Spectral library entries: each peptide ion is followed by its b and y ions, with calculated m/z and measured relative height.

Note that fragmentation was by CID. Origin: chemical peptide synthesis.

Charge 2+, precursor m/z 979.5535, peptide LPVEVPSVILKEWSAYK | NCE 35
310.18 = 0.02 [y2]
310.21 = 0.02 [b3]
381.21 = 0.01 [y3]
439.26 = 0.12 [b4]
468.25 = 0.03 [y4]
538.32 = 0.20 [b5]
569.32 = 0.01 [y9^2+]
588.37 = 0.01 [b11^2+]
635.38 = 0.01 [b6]
654.32 = 0.05 [y5]
662.37 = 0.01 [y11^2+]
710.90 = 0.07 [y12^2+]
722.41 = 0.01 [b7]
760.43 = 0.05 [y13^2+]
783.37 = 0.08 [y6]
789.45 = 0.01 [b14^2+]
821.48 = 0.04 [b8]
824.95 = 0.11 [y14^2+]
824.97 = 0.11 [b15^2+]
874.49 = 0.07 [y15^2+]
906.50 = 0.03 [b16^2+]
911.46 = 0.08 [y7]
934.56 = 0.04 [b9]
1024.55 = 0.07 [y8]
1047.64 = 0.04 [b10]
1137.63 = 0.12 [y9]
1175.74 = 0.02 [b11]
1236.70 = 0.02 [y10]
1304.78 = 0.03 [b12]
1323.73 = 0.04 [y11]
1420.78 = 1.00 [y12]
1490.86 = 0.03 [b13]
1519.85 = 0.08 [y13]
1577.89 = 0.01 [b14]
1648.89 = 0.05 [y14]
1648.93 = 0.05 [b15]
1747.96 = 0.02 [y15]
1811.99 = 0.01 [b16]

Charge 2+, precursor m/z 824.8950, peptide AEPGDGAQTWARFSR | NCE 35
262.15 = 0.01 [y2]
298.14 = 0.01 [b3]
355.16 = 0.01 [b4]
409.22 = 0.02 [y3]
462.25 = 0.01 [y7^2+]
470.19 = 0.01 [b5]
526.28 = 0.02 [y8^2+]
527.21 = 0.01 [b6]
561.79 = 0.01 [y9^2+]
565.32 = 0.01 [y4]
590.30 = 1.00 [y10^2+]
598.25 = 0.01 [b7]
636.36 = 0.01 [y5]
647.82 = 0.02 [y11^2+]
676.33 = 0.01 [y12^2+]
724.86 = 0.92 [y13^2+]
726.31 = 0.02 [b8]
737.84 = 0.01 [b14^2+]
789.38 = 0.02 [y14^2+]
827.35 = 0.01 [b9]
923.48 = 0.01 [y7]
1013.43 = 0.01 [b10]
1051.54 = 0.01 [y8]
1084.47 = 0.01 [b11]
1122.58 = 0.01 [y9]
1179.60 = 0.01 [y10]
1240.57 = 0.01 [b12]
1294.63 = 0.01 [y11]
1351.65 = 0.01 [y12]
1387.64 = 0.01 [b13]
1448.70 = 0.01 [y13]
1474.67 = 0.02 [b14]

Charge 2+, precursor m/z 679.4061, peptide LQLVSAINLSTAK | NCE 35
218.15 = 0.01 [y2]
242.15 = 0.27 [b2]
317.18 = 0.01 [y6^2+]
319.20 = 0.09 [y3]
355.23 = 0.30 [b3]
373.72 = 0.01 [y7^2+]
406.23 = 0.12 [y4]
409.24 = 0.01 [y8^2+]
452.76 = 0.01 [y9^2+]
454.30 = 0.19 [b4]
502.29 = 0.01 [y10^2+]
519.31 = 0.05 [y5]
541.33 = 0.06 [b5]
558.83 = 0.03 [y11^2+]
612.37 = 0.12 [b6]
622.86 = 0.03 [y12^2+]
633.36 = 0.23 [y6]
725.46 = 0.07 [b7]
746.44 = 0.25 [y7]
817.48 = 0.23 [y8]
839.50 = 0.02 [b8]
904.51 = 1.00 [y9]
952.58 = 0.09 [b9]
1003.58 = 0.54 [y10]
1039.61 = 0.10 [b10]
1116.66 = 0.76 [y11]
1140.66 = 0.01 [b11]
1211.70 = 0.02 [b12]
1244.72 = 0.01 [y12]

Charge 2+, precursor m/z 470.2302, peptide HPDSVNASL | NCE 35
132.10 = 0.01 [y1]
219.09 = 0.29 [b4^2+]
219.13 = 0.29 [y2]
235.12 = 0.01 [b2]
268.63 = 0.01 [b5^2+]
290.17 = 0.04 [y3]
325.65 = 0.01 [b6^2+]
350.15 = 0.01 [b3]
361.17 = 0.15 [b7^2+]
404.68 = 1.00 [b8^2+]
503.28 = 0.01 [y5]
536.25 = 0.06 [b5]
590.31 = 0.01 [y6]
650.29 = 0.08 [b6]
705.34 = 0.01 [y7]
721.33 = 0.51 [b7]
802.39 = 0.01 [y8]
808.36 = 0.46 [b8]

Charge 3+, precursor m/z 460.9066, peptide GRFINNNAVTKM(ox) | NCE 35
166.05 = 0.05 [y1]
198.10 = 0.01 [y3^2+]
214.13 = 0.01 [b2]
247.64 = 0.03 [y4^2+]
283.15 = 0.02 [y5^2+]
294.15 = 0.03 [y2]
340.18 = 0.02 [y6^2+]
351.69 = 0.02 [b6^2+]
361.20 = 0.01 [b3]
395.20 = 0.43 [y3]
397.20 = 0.05 [y7^2+]
408.71 = 0.18 [b7^2+]
444.23 = 0.73 [b8^2+]
454.22 = 0.02 [y8^2+]
474.28 = 0.02 [b4]
494.26 = 1.00 [y4]
510.76 = 0.01 [y9^2+]
544.29 = 0.01 [b10^2+]
565.30 = 0.19 [y5]
584.29 = 0.01 [y10^2+]
588.33 = 0.03 [b5]
608.33 = 0.13 [b11^2+]
662.35 = 0.01 [y11^2+]
679.34 = 0.02 [y6]
702.37 = 0.02 [b6]
793.39 = 0.01 [y7]
816.41 = 0.01 [b7]
887.45 = 0.02 [b8]
986.52 = 0.01 [b9]
1087.56 = 0.01 [b10]

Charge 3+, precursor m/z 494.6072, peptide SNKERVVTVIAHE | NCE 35
143.06 = 0.01 [y2^2+]
148.06 = 0.09 [y1]
202.08 = 0.10 [b2]
230.11 = 0.01 [b4^2+]
235.12 = 0.02 [y4^2+]
284.66 = 0.02 [y5^2+]
285.12 = 0.21 [y2]
308.16 = 0.06 [b5^2+]
330.18 = 0.02 [b3]
335.18 = 0.07 [y6^2+]
356.16 = 0.15 [y3]
357.70 = 0.15 [b6^2+]
384.72 = 0.18 [y7^2+]
407.23 = 0.38 [b7^2+]
434.25 = 0.08 [y8^2+]
457.76 = 0.19 [b8^2+]
459.22 = 0.11 [b4]
469.24 = 0.43 [y4]
507.29 = 0.16 [b9^2+]
512.30 = 0.14 [y9^2+]
563.83 = 0.16 [b10^2+]
568.31 = 0.27 [y5]
576.82 = 0.43 [y10^2+]
599.35 = 0.52 [b11^2+]
615.32 = 0.03 [b5]
640.87 = 1.00 [y11^2+]
667.88 = 0.55 [b12^2+]
669.36 = 0.76 [y6]
697.89 = 0.09 [y12^2+]
714.39 = 0.10 [b6]
768.43 = 0.07 [y7]
813.46 = 0.14 [b7]
867.49 = 0.02 [y8]
914.51 = 0.01 [b8]
1013.57 = 0.02 [b9]
1023.59 = 0.01 [y9]
1126.66 = 0.01 [b10]
1152.64 = 0.01 [y10]
1197.69 = 0.03 [b11]

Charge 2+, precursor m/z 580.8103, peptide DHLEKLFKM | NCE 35
248.11 = 0.01 [b4^2+]
253.09 = 0.34 [b2]
278.15 = 0.09 [y2]
312.16 = 0.01 [b5^2+]
366.18 = 0.16 [b3]
368.70 = 0.01 [b6^2+]
425.22 = 0.07 [y3]
442.24 = 0.01 [b7^2+]
454.77 = 0.01 [y7^2+]
495.22 = 0.09 [b4]
506.28 = 0.95 [b8^2+]
523.30 = 1.00 [y8^2+]
538.31 = 0.05 [y4]
623.31 = 0.04 [b5]
666.40 = 0.09 [y5]
736.40 = 0.09 [b6]
795.44 = 0.23 [y6]
883.47 = 0.25 [b7]
908.53 = 0.31 [y7]
1011.56 = 0.03 [b8]
1045.59 = 0.01 [y8]

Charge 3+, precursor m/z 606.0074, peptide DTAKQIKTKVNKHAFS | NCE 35
217.08 = 0.34 [b2]
231.11 = 0.08 [y4^2+]
253.12 = 0.17 [y2]
288.12 = 0.08 [b3]
295.16 = 0.02 [y5^2+]
324.16 = 0.06 [y3]
329.18 = 0.03 [b6^2+]
352.18 = 0.03 [y6^2+]
393.23 = 0.03 [b7^2+]
401.71 = 0.04 [y7^2+]
416.21 = 0.10 [b4]
461.21 = 0.52 [y4]
465.76 = 0.25 [y8^2+]
507.80 = 0.59 [b9^2+]
516.29 = 1.00 [y9^2+]
544.27 = 0.82 [b5]
557.33 = 0.30 [b10^2+]
580.33 = 0.30 [y10^2+]
589.31 = 0.66 [y5]
614.36 = 0.14 [b11^2+]
636.87 = 0.19 [y11^2+]
657.36 = 0.32 [b6]
678.40 = 0.87 [b12^2+]
700.90 = 0.58 [y12^2+]
703.35 = 0.36 [y6]
746.93 = 0.29 [b13^2+]
764.95 = 0.61 [y13^2+]
782.45 = 0.88 [b14^2+]
785.45 = 0.29 [b7]
800.47 = 0.68 [y14^2+]
802.42 = 0.54 [y7]
855.99 = 0.25 [b15^2+]
886.50 = 0.10 [b8]
930.52 = 0.14 [y8]
1014.59 = 0.07 [b9]
1031.56 = 0.08 [y9]
1113.66 = 0.03 [b10]
1159.66 = 0.01 [y10]
1227.71 = 0.01 [b11]
1355.80 = 0.01 [b12]

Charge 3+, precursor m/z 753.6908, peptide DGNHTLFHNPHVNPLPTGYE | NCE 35
263.11 = 0.01 [b5^2+]
287.10 = 0.01 [b3]
311.12 = 0.02 [y2]
368.15 = 0.01 [y3]
393.18 = 0.01 [b7^2+]
424.16 = 0.01 [b4]
461.71 = 0.01 [b8^2+]
469.19 = 0.01 [y4]
518.73 = 0.01 [b9^2+]
525.21 = 0.01 [b5]
566.25 = 0.28 [y5]
567.26 = 0.09 [b10^2+]
612.31 = 0.01 [y11^2+]
635.79 = 0.02 [b11^2+]
638.29 = 0.01 [b6]
669.33 = 0.02 [y12^2+]
679.33 = 0.01 [y6]
685.32 = 0.05 [b12^2+]
737.86 = 0.01 [y13^2+]
742.34 = 0.10 [b13^2+]
776.38 = 0.03 [y7]
785.36 = 0.01 [b7]
790.87 = 0.03 [b14^2+]
811.39 = 0.01 [y14^2+]
847.41 = 1.00 [b15^2+]
867.93 = 0.01 [y15^2+]
890.43 = 0.02 [y8]
895.94 = 0.03 [b16^2+]
918.46 = 0.01 [y16^2+]
922.42 = 0.01 [b8]
946.46 = 0.10 [b17^2+]
974.97 = 0.45 [b18^2+]
986.99 = 0.01 [y17^2+]
989.49 = 0.01 [y9]
1036.46 = 0.01 [b9]
1056.51 = 0.27 [b19^2+]
1072.52 = 0.01 [y19^2+]
1126.55 = 0.01 [y10]
1133.51 = 0.01 [b10]
1223.61 = 0.01 [y11]
1270.57 = 0.01 [b11]
1337.65 = 0.01 [y12]
1369.64 = 0.01 [b12]
1474.71 = 0.01 [y13]
1483.68 = 0.01 [b13]

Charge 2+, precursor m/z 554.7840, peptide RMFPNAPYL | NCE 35
288.15 = 0.04 [b2]
295.17 = 0.03 [y2]
359.18 = 0.04 [b6^2+]
392.22 = 0.88 [y3]
407.71 = 0.16 [b7^2+]
435.22 = 0.25 [b3]
463.26 = 0.07 [y4]
489.24 = 0.35 [b8^2+]
532.27 = 0.16 [b4]
577.30 = 0.01 [y5]
646.31 = 0.06 [b5]
674.35 = 0.23 [y6]
717.35 = 1.00 [b6]
814.40 = 0.02 [b7]
821.42 = 0.04 [y7]
977.47 = 0.15 [b8]